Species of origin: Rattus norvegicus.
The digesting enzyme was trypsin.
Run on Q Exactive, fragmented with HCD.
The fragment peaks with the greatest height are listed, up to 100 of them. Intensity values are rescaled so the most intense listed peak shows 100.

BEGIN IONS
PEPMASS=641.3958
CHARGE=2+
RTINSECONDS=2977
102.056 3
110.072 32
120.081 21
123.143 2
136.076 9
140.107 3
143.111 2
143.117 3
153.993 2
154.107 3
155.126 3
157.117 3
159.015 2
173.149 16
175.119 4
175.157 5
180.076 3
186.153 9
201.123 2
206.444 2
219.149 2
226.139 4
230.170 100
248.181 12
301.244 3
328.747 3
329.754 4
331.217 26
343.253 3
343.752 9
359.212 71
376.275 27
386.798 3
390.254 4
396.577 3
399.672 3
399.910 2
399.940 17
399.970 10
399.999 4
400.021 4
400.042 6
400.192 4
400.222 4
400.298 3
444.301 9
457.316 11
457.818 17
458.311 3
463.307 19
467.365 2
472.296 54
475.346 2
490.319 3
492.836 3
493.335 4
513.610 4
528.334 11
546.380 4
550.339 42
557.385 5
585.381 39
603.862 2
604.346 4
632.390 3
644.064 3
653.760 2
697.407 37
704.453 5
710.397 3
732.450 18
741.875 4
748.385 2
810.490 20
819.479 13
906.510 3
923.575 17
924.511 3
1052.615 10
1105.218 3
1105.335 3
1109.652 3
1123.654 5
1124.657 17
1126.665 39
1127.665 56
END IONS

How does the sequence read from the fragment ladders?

Since the precursor at m/z 641.3958 has charge 2+, its neutral mass is 1280.777 Da.

The y series goes from the C-terminus, and its starting value is water plus a proton (19.018):
y1 376.275: +357.257 = K(+229.16)
y2 463.307: +87.032 = S
y3 550.339: +87.032 = S
y4 697.407: +147.068 = F
y5 810.490: +113.083 = L/I
y6 923.575: +113.085 = L/I
Last y ion to MH+: 358.21 = E with the terminal +229.16

b ladder (N-terminus first), start = proton (1.007):
b1 359.212: +358.205 = E with the terminal +229.16
b2 472.296: +113.084 = L/I
b3 585.381: +113.085 = L/I
b4 732.450: +147.069 = F
b5 819.479: +87.029 = S
b6 906.510: +87.031 = S
Final b -> MH+ less water: 357.26 = K(+229.16)

It matches (+229.16)-ELLFSSK(+229.16), which is 1280.775 Da by calculation. The steps do not tell L from I, so the letters chosen there are not shown by the ladders.

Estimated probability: 0.99
Marked peaks: y(1) at 376.28 | y(2) at 463.31 | y(3) at 550.34 | y(4) at 697.41 | y(5) at 810.49 | y(6) at 923.58 | b(1) at 359.21 | b(2) at 472.30 | b(3) at 585.38 | b(4) at 732.45 | b(5) at 819.48 | b(6) at 906.51 | a(1) at 331.22 | a(2) at 444.30 | a(3) at 557.39 | a(4) at 704.45 | precursor-H2O²⁺ at 632.39 | imm. E at 102.06 | imm. F at 120.08 | intact tag at 230.17